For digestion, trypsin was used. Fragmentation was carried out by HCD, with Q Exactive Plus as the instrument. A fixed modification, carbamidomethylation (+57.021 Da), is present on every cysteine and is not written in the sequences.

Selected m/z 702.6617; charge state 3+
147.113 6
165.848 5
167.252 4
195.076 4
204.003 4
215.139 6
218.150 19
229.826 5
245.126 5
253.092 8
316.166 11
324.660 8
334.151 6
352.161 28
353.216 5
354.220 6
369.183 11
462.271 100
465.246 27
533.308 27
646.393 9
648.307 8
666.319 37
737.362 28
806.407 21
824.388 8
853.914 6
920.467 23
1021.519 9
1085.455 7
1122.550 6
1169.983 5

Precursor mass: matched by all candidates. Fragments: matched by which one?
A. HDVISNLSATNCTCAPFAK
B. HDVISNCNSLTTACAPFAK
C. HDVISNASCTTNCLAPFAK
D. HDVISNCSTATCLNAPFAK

Final answer: C, HDVISNASCTTNCLAPFAK. Looking at matched b and y ions, we get 8 for A, 8 for B, 15 for C and 11 for D.

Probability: 99%
Annotated peaks: 147.113 -> y1, 218.150 -> y2, 245.126 -> int. PF, 253.092 -> b2, 316.166 -> int. APF, 324.660 -> b6-H2O^2+, 334.151 -> b3-H2O, 352.161 -> b3, 369.183 -> b7^2+, 462.271 -> y4, 465.246 -> b4, 533.308 -> y5, 646.393 -> y6, 648.307 -> b6-H2O, 666.319 -> b6, 737.362 -> b7, 824.388 -> b8, 920.467 -> y8, 1021.519 -> y9, 1122.550 -> y10